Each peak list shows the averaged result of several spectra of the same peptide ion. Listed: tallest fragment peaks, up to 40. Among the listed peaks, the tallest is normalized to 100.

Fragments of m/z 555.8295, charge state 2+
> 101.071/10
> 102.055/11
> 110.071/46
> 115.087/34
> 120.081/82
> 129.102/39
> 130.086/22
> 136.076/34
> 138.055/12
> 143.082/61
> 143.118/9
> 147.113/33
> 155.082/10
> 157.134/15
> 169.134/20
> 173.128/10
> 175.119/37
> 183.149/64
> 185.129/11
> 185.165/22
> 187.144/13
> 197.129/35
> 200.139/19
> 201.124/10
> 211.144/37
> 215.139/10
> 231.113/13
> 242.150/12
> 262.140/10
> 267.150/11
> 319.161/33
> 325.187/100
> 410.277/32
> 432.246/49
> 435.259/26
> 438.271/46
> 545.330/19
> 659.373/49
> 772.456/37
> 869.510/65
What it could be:
  AAVPLNILGDK: 99%
Calculated mass: 1109.6445 Da
Matched intensity: 53%
Source protein: Phosphoserine aminotransferase (serC, P23721)
Protein positions: 81-91
Organism: Escherichia coli
Stretches of unproven order: none
Assigned peaks: 115.087: a2 | 129.102: y1-H2O | 130.086: y1-NH3 | 143.082: b2 | 147.113: y1 | 242.150: b3 | 262.140: y2 | 319.161: y3 | 325.187: int. PLN | 432.246: y4 | 435.259: y8(2+) | 438.271: int. PLNI | 545.330: y5 | 659.373: y6 | 772.456: y7 | 869.510: y8

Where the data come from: Sampled organism(s): Escherichia coli. MS2 fragmentation method: HCD.